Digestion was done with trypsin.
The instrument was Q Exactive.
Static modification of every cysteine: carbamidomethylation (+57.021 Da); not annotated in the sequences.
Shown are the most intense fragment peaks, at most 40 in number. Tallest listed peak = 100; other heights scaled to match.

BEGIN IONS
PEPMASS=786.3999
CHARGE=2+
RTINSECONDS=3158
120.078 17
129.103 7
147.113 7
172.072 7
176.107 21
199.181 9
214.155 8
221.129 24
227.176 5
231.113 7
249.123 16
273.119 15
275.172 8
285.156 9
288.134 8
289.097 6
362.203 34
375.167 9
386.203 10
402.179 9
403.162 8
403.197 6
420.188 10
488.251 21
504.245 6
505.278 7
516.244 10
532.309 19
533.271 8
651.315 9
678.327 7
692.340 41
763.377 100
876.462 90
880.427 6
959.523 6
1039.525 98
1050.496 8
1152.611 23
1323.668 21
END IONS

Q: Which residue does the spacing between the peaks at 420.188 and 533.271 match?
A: Difference 113.083, in line with leucine or isoleucine (L/I) (residue mass 113.084).

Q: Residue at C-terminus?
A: Lysine (K).

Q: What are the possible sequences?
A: {"FTGNLYIACGISGAK": "99%"}

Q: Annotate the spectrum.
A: 147.113 y1 | 275.172 y3 | 362.203 y4 | 532.309 y6 | 692.340 y7 | 763.377 y8 | 876.462 y9 | 1039.525 y10 | 1152.611 y11 | 1323.668 y13 | 249.123 b2 | 420.188 b4 | 533.271 b5 | 129.103 y1-H2O | 231.113 b2-H2O | 288.134 b3-H2O | 402.179 b4-H2O | 403.162 b4-NH3 | 516.244 b5-NH3 | 678.327 b6-H2O | 221.129 a2 | 505.278 a5 | 172.072 internal GN | 273.119 internal TGN | 285.156 internal GNL | 289.097 internal ACG | 386.203 internal TGNL

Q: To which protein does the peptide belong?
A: Cyclohex-1-ene-1-carbonyl-CoA dehydrogenase (FUT82_13575, A0A0B7GZ80, Treponema phagedenis), residues 501 to 515.

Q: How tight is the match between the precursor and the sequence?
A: theoretical_mz=786.3980; error=+2.5 ppm.

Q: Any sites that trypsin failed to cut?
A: Count: 0.

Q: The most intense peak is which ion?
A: m/z: 763.377 | Ion: y8 | Description: the last 8 residues (ACGISGAK), charge 1+